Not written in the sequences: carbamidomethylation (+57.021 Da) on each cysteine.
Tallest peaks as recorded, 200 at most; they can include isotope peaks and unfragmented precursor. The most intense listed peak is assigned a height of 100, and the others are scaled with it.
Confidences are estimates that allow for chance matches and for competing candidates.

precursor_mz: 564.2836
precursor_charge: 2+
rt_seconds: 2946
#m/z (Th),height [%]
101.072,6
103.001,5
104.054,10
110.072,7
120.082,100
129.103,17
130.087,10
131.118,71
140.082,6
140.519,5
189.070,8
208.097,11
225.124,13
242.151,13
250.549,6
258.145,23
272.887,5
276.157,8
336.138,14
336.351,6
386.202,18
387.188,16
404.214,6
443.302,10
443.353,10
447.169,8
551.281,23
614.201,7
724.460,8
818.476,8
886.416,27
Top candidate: LQGMFFQEK
Assignment confidence: 99%
Molecular formula: C52H78N12O14S
Theoretical neutral mass: 1126.5481 Da
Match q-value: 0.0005
Source protein: Pyruvate, phosphate dikinase (HMPREF9195_01616, A0AA87NSD1)
Position in protein: 255-263
Order taken from the database: L1-Q2, G3-F5, E8-K9
Peak labels: y2 +EK (276.157); y3 +Q (404.214); y4 +F (551.281); y7 +GMF (886.416); b2 +LQ (242.151); y1-H2O (129.103); y1-NH3 (130.087); y2-H2O (258.145); y3-H2O (386.202); y3-NH3 (387.188); b2-NH3 (225.124); internal-GM (189.070); internal-GMF (336.138); imm(Q) (101.072); imm(M) (104.054); imm(F) (120.082)

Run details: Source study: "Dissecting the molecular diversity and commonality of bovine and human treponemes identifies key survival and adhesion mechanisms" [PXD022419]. Enzyme used for proteolysis: trypsin. Mass spectrometer used: Q Exactive.